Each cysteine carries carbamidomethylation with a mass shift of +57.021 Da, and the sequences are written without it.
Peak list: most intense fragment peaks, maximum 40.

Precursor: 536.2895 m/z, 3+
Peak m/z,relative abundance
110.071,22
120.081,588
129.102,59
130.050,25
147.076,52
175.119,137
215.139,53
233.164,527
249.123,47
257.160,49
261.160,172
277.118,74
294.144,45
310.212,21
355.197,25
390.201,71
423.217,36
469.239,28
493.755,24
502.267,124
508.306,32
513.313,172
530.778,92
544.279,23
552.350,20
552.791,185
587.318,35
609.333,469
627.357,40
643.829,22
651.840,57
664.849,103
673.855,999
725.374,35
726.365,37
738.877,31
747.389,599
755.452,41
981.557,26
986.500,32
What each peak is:
120.081  imm. F
175.119  y1
215.139  internal IT
233.164  a2
249.123  internal FE-CO
257.160  y4++
261.160  b2
277.118  internal FE
390.201  b3
493.755  y8-NH3++
502.267  y8++
513.313  y4
544.279  y9-NH3++
552.791  y9++
609.333  y10++
627.357  y5
664.849  y11-H2O++
673.855  y11++
738.877  y12-NH3++
747.389  y12++
755.452  y6
986.500  y8-NH3
Candidate: LFEITPEKNPQLR, carrying a sodium ion in place of a proton (+21.982 Da) at an undetermined site
Reliability: 90%

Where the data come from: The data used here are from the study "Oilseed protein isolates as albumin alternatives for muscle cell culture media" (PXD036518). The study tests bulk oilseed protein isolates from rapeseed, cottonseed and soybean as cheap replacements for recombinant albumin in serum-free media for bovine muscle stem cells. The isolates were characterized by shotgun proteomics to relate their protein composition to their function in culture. Sample conditions: organism: Glycine max; material: soybean protein isolate; extract: alkaline extraction, acid precipitation, soluble at pH 7.2, ultrafiltration 3 kDa. Proteins were digested with trypsin. MS2 spectra: HCD, acquired on Orbitrap Exploris 480.